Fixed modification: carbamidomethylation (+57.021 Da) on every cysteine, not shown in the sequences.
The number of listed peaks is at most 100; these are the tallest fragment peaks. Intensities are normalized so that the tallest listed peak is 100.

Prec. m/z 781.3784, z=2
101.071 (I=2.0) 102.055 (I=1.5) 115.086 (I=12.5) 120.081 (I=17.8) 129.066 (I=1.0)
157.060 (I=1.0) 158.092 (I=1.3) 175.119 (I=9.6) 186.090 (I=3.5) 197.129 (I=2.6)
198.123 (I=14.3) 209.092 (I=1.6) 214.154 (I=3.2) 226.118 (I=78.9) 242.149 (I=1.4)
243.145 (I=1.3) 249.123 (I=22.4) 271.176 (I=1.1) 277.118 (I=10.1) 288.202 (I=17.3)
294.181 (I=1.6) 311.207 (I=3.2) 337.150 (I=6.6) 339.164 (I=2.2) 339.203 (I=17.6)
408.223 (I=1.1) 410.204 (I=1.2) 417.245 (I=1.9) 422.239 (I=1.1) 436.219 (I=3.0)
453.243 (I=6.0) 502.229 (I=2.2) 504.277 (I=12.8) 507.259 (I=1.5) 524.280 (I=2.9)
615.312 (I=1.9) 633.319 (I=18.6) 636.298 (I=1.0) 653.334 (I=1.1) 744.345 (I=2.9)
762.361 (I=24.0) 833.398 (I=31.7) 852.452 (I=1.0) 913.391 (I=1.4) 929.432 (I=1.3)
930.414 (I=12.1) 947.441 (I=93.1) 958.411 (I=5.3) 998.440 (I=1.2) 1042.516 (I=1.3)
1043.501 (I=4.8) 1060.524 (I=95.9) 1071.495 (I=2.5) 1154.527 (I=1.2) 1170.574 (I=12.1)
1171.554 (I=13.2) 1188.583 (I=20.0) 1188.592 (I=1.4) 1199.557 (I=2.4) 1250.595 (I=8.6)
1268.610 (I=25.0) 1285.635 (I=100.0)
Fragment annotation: {"175.119": "y1", "288.202": "y2", "417.245": "y3", "504.277": "y4", "633.319": "y5", "762.361": "y6", "833.398": "y7", "947.441": "y8", "1060.524": "y9", "1188.583": "y10", "1285.635": "y11", "277.118": "b2", "502.229": "b4", "615.312": "b5", "929.432": "b8", "158.092": "y1-NH3", "271.176": "y2-NH3", "744.345": "y6-H2O", "930.414": "y8-NH3", "1042.516": "y9-H2O", "1043.501": "y9-NH3", "1170.574": "y10-H2O", "1171.554": "y10-NH3", "1268.610": "y11-NH3", "249.123": "a2", "198.123": "int. PQ-CO", "214.154": "int. QI-CO", "226.118": "int. PQ", "242.149": "int. QI", "339.203": "int. PQI", "453.243": "int. PQIN", "524.280": "int. PQINA", "101.071": "immonium Q", "102.055": "immonium E", "120.081": "immonium F"}
First choice: FEPQINAEESEIR
Estimated confidence: 99%
Molecular formula: C67H104N18O25
Theoretical neutral mass: 1560.7420 Da
Mass error: +0.2 ppm
Cleavages seen: 11 of 12
Order taken from the database: F1-E2

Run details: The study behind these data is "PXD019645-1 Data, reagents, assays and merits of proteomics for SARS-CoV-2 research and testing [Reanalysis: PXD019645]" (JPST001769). The peptides come from proteins digested with trypsin. The mass spectrometer used for acquisition was Orbitrap Fusion Lumos.